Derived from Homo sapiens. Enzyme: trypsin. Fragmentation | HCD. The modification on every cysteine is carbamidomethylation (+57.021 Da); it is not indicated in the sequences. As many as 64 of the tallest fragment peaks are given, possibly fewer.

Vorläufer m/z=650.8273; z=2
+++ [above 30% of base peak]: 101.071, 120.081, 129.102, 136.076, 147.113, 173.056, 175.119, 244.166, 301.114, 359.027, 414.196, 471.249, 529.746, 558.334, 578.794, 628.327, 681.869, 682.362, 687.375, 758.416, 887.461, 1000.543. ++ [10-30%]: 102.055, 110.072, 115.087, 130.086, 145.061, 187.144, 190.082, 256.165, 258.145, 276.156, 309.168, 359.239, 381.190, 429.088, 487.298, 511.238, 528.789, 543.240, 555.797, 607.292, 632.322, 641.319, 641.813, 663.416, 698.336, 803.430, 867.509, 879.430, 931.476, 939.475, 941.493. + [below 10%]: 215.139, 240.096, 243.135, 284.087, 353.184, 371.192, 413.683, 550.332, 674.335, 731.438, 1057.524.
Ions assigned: 101.071 = imm(Q), 102.055 = imm(E), 145.061 = a1, 173.056 = b1, 175.119 = y1, 284.087 = b2-NH3, 301.114 = b2, 359.239 = y3, 371.192 = y7-NH3^2, 414.196 = b3, 487.298 = y4, 543.240 = b4, 555.797 = y10-H2O^2, 558.334 = y5, 641.813 = precursor-H2O^2, 687.375 = y6, 758.416 = y7, 887.461 = y8, 1000.543 = y9
Call: (+43.01)-EQLEAEAQALR, probability 99%
Mods: carbamylation on the N-terminus
Error: -1.4 ppm
Share of listed intensity explained: 42%
Backbone bonds with an ion: 9 of 10
Organism: Homo sapiens
Observed mass: 1299.640 Da
Order not fixed by the main ion series: A9-L10
Likely co-fragmented peptide: AAILQTEVDALR [z=2] - 256.165 = b3, 803.430 = y7, 931.476 = y8, 941.493 = b9